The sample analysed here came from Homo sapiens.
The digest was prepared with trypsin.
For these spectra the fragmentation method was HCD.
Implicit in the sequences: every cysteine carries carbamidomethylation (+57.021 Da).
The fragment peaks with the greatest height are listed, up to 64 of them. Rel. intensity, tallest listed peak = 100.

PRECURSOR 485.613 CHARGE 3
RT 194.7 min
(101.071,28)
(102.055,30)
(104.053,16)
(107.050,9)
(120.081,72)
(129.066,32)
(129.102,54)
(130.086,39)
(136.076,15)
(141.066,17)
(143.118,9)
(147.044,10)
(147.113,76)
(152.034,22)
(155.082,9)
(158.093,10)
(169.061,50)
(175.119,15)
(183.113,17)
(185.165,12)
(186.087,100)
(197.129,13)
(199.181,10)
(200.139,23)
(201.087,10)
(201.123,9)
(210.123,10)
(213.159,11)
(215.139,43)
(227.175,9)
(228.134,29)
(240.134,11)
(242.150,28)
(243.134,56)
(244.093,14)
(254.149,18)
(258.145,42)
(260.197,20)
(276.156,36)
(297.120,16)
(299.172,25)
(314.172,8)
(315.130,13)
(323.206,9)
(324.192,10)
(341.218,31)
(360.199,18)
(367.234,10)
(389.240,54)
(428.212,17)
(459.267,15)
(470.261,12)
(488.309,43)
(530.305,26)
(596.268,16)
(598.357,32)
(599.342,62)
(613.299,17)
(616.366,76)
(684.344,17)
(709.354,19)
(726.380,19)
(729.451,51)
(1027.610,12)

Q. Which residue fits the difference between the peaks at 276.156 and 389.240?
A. With a residue mass of 113.084, leucine or isoleucine (L/I) matches the gap of 113.084.

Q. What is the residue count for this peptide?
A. It has 13 residues.

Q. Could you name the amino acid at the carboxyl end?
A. K, that is, lysine.

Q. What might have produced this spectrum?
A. GQLEANLLQVLEK [very high]

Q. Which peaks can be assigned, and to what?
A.
m/z 186.087: b(2)
m/z 616.366: y(5)
m/z 147.113: y(1)
m/z 599.342: y(5)-NH3
m/z 243.134: int(LE)
m/z 129.102: y(1)-H2O
m/z 389.240: y(3)
m/z 729.451: y(6)
m/z 169.061: b(2)-NH3
m/z 215.139: int(LE-CO)
m/z 488.309: y(4)
m/z 258.145: y(2)-H2O
m/z 130.086: y(1)-NH3
m/z 276.156: y(2)
m/z 598.357: y(5)-H2O
m/z 341.218: int(NLL)
m/z 102.055: imm(E)
m/z 228.134: int(NL)
m/z 101.071: imm(Q)
m/z 242.150: int(QL)
m/z 299.172: b(3)
m/z 200.139: int(NL-CO)
m/z 709.354: b(7)-NH3
m/z 726.380: b(7)
m/z 613.299: b(6)
m/z 428.212: b(4)
m/z 596.268: b(6)-NH3
m/z 297.120: int(EAN-H2O)
m/z 315.130: int(EAN)
m/z 470.261: int(QVLE)
m/z 1027.610: y(9)
m/z 185.165: int(VL-CO)
m/z 213.159: int(VL)
m/z 158.093: a(2)
m/z 201.087: int(EA)
m/z 199.181: int(LL-CO)
m/z 227.175: int(LL)
m/z 314.172: int(LEA)

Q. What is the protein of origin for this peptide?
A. Keratin, type II cytoskeletal 80 (KRT80, Q6KB66), residues 151 to 163.

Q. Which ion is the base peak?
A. You are looking at b(2) at m/z 186.087, which corresponds to the first 2 residues (GQ), charge 1+.

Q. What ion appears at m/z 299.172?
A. The identity of the m/z 299.172 peak is b(3): the first 3 residues (GQL), charge 1+.

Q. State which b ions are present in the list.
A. b2, b3, b4, b6 and b7.